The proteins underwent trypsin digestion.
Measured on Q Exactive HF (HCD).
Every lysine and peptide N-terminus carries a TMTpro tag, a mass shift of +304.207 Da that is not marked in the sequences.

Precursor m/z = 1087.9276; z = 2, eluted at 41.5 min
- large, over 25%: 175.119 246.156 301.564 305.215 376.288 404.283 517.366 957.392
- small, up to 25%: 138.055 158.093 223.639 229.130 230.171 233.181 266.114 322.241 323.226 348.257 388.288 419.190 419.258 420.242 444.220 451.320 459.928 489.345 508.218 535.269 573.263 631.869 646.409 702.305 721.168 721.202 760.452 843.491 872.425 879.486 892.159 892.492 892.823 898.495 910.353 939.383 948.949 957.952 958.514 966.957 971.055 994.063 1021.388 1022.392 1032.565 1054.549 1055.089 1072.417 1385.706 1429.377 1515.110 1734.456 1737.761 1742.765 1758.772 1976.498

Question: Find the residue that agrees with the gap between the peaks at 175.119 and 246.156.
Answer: The gap is 71.037, which matches alanine (A), residue mass 71.037.

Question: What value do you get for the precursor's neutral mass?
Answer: 2173.841 Da; that is (m/z − 1.00728) times 2.

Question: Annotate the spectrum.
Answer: 175.119: y1 +R | 246.156: y2 +A | 508.218: y4 +M[Oxidation]D | 404.283: b1 +V | 517.366: b2 +I | 646.409: b3 +E | 760.452: b4 +N | 158.093: y1-NH3 | 229.130: y2-NH3 | 444.220: y4-CH4SO | 573.263: y5-CH4SO | 702.305: y6-CH4SO | 1021.388: y9-H3PO4 | 843.491: b5-H3PO4 | 958.514: b6-H3PO4 | 376.288: a1 | 305.215: whole tag | 1022.392: y9-H3PO4 isotope

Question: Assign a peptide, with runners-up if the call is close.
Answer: VIENT[Phospho]DGS[Phospho]EEEM[Oxidation]DAR - very strong, 99%

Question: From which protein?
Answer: Myosin-11 (Myh11, O08638), residues 1947 to 1961.

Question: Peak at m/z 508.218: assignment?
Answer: At m/z 508.218: y4, corresponding to the last 4 residues (MDAR), charge 1+.